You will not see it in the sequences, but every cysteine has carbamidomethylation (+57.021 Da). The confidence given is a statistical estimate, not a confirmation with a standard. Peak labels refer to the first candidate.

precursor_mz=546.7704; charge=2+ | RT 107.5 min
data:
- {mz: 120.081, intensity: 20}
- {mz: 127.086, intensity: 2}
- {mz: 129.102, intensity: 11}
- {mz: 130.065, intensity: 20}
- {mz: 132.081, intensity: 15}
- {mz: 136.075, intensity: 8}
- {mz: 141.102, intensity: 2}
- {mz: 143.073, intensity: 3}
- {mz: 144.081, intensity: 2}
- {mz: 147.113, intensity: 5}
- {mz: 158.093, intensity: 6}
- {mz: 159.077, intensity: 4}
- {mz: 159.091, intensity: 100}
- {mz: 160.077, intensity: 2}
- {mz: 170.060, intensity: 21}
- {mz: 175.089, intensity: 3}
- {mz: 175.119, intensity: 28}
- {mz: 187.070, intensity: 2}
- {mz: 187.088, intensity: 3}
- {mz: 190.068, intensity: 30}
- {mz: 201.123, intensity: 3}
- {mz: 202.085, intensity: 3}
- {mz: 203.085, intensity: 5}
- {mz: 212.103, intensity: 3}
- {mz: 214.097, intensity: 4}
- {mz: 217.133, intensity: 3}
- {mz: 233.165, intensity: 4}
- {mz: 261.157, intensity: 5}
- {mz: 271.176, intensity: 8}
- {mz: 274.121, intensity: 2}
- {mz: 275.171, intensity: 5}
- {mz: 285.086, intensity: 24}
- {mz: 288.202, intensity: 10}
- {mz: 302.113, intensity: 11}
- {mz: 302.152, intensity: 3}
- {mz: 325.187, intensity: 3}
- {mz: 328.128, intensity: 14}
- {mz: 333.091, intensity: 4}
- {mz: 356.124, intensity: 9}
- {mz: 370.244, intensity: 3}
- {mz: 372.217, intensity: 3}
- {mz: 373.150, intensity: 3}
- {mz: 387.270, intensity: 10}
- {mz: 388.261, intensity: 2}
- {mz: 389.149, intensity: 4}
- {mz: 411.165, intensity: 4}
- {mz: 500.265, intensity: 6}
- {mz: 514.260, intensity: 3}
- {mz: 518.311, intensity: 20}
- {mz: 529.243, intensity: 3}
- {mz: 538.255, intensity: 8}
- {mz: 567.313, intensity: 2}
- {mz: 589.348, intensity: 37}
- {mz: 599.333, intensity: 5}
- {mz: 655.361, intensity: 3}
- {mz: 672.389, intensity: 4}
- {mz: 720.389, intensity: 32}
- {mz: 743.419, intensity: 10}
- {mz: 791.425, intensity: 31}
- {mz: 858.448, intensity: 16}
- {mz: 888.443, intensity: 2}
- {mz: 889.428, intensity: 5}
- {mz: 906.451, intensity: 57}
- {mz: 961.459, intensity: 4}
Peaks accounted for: 175.119 -> y1 +R | 288.202 -> y2 +L | 387.270 -> y3 +V | 518.311 -> y4 +M | 589.348 -> y5 +A | 720.389 -> y6 +M | 791.425 -> y7 +A | 906.451 -> y8 +N[+0.9840] | 302.113 -> b2 +WN[+0.9840] | 373.150 -> b3 +A | 158.093 -> y1-NH3 | 271.176 -> y2-NH3 | 370.244 -> y3-NH3 | 889.428 -> y8-NH3 | 285.086 -> b2-NH3 | 356.124 -> b3-NH3 | 274.121 -> a2 | 538.255 -> parent-NH3 2+ | 159.077 -> internal N[+0.9840]A-CO | 175.089 -> internal AM-CO | 187.070 -> internal N[+0.9840]A | 203.085 -> internal AM | 302.152 -> internal AMV | 389.149 -> internal N[+0.9840]AMA | 159.091 -> W immonium
Best candidate: WN[+0.9840]AMAMVLR
Est. probability: 99%
Mods: deamidation on N2; Molecular formula: C48H77N13O12S2; Calculated mass: 1091.5256 Da; Share of listed intensity explained: 62%; Backbone bonds with an ion: 8 of 8; Taxon: Cupriavidus metallidurans

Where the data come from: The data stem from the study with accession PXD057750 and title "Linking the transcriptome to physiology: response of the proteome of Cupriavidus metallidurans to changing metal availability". organism=Cupriavidus metallidurans CH34. Enzymatic digestion was performed using trypsin. Note that the data were acquired on Orbitrap Exploris 480 with HCD fragmentation.